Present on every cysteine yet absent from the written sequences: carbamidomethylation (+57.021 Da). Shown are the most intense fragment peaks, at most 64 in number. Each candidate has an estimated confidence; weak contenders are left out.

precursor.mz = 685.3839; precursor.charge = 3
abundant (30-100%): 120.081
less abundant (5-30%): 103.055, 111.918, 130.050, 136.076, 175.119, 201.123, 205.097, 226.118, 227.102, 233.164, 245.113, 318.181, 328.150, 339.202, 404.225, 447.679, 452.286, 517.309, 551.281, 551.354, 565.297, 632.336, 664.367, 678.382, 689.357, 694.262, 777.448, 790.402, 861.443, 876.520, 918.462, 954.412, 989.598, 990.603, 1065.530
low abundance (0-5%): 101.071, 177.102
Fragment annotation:
ion	m/z
y1	175.119
y3	404.225
y4	517.309
y5	632.336
y6	689.357
y7	790.402
y8	861.443
y9	918.462
y10	1065.530
b5	551.281
b6	664.367
b7	777.448
b8	876.520
b9	989.598
int FG-CO	177.102
int FG	205.097
int PQ	226.118
int PE	227.102
int IFG	318.181
int PQI	339.202
int PQIL	452.286
int PQILV	551.354
int PEPQI	565.297
int PEPQIL	678.382
Q immonium	101.071
F immonium	120.081
b9 13C	990.603
Top hit: VPEPQILVIFGATGDLTQR - 0.99
Modified residues: none
Monoisotopic mass: 2053.1208 Da
Error: +4.4 ppm
Source protein: Glucose-6-phosphate 1-dehydrogenase (zwf, P29686)
Taxon: Synechococcus elongatus

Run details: Taxonomy: Synechococcus elongatus PCC 7942 = FACHB-805. Conditions of this sample: strain: PCC 7942; material: isolated thylakoid membranes; genotype: wild type; medium: BG11; treatment: growth light (40 µmol photons m-2 s-1); time: 14 days. Digestion was done with trypsin. The mass spectrometer used for acquisition was Q Exactive.